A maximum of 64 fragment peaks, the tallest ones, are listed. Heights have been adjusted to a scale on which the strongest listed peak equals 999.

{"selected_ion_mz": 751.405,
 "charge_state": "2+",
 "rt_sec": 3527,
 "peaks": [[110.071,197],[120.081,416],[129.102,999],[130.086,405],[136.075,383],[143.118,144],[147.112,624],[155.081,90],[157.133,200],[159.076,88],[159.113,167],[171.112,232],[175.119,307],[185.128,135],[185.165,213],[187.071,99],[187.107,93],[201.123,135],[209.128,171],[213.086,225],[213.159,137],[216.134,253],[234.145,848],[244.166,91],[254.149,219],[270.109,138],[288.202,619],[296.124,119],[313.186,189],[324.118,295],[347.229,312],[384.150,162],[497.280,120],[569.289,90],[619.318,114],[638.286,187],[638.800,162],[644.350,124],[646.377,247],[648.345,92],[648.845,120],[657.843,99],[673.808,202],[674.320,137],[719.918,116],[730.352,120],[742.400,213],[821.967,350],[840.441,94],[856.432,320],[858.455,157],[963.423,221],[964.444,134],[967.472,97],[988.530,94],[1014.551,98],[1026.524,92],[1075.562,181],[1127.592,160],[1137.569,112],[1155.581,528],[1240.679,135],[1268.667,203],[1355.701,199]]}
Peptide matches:
1. LGW[Dioxidation]VRPDLGELSK - very likely, 85%
Mods: dioxidation on W3
Elemental formula: C67H108N18O21
Explained intensity: 46%
Protein match: NADH dehydrogenase [ubiquinone] 1 alpha subcomplex subunit 8 (Ndufa8, F7EXQ7)
Protein positions: 166-178
Observed mass: 1500.795 Da
Residues the ladder does not order: L1-G2, W3-V4, P6-D7, L8-G9
Marked peaks: 129.102 is y1-H2O, 130.086 is y1-NH3, 143.118 is a2, 147.112 is y1, 171.112 is b2, 216.134 is y2-H2O, 234.145 is y2, 347.229 is y3, 569.289 is b10-H2O^2+, 644.350 is b5, 646.377 is y6, 657.843 is y11-NH3^2+, 742.400 is prec-H2O^2+, 840.441 is y8-H2O, 856.432 is b7, 858.455 is y8, 1014.551 is y9, 1026.524 is b9, 1137.569 is b10-H2O, 1155.581 is b10, 1268.667 is b11, 1355.701 is b12

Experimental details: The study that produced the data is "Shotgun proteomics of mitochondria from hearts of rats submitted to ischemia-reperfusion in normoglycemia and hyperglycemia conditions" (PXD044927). Organism of origin: Rattus norvegicus. The sample: material: cardiac mitochondria; treatment: ex vivo ischemia-reperfusion; medium: hyperglycemic Krebs-Henseleit buffer. Digested with trypsin. Instrument = Q Exactive HF.